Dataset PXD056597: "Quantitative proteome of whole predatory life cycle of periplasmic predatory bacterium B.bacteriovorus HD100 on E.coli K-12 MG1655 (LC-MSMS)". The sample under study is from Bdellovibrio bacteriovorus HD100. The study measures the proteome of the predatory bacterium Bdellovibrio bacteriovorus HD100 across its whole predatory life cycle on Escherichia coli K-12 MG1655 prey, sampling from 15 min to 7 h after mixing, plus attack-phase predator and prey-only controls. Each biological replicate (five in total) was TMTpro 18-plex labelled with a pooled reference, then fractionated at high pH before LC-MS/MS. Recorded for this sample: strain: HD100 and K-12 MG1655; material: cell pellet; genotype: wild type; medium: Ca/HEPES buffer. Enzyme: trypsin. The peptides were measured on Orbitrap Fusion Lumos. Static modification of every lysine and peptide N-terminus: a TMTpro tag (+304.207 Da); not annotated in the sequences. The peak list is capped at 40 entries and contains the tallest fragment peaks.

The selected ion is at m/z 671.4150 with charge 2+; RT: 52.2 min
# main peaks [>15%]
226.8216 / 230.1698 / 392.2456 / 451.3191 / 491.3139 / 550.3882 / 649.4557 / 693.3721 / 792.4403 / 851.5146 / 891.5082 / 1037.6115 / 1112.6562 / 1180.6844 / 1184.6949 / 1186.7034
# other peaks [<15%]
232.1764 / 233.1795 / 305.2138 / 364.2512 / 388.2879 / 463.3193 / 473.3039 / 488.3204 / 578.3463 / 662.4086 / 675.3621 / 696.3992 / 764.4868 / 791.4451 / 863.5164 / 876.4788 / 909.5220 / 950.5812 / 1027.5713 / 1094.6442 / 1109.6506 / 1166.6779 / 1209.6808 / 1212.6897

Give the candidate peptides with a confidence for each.
1. SVSDVVK, high

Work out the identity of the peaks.
y1 = 451.3191 | y2 = 550.3882 | y3 = 649.4557 | y4 = 764.4868 | y5 = 851.5146 | y6 = 950.5812 | b1 = 392.2456 | b2 = 491.3139 | b3 = 578.3463 | b4 = 693.3721 | b5 = 792.4403 | b6 = 891.5082 | b2-H2O = 473.3039 | b4-H2O = 675.3621 | a1 = 364.2512 | a2 = 463.3193 | a6 = 863.5164 | precursor-H2O++ = 662.4086 | tag ion = 305.2138

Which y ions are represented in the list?
y1, y2, y3, y4, y5 and y6.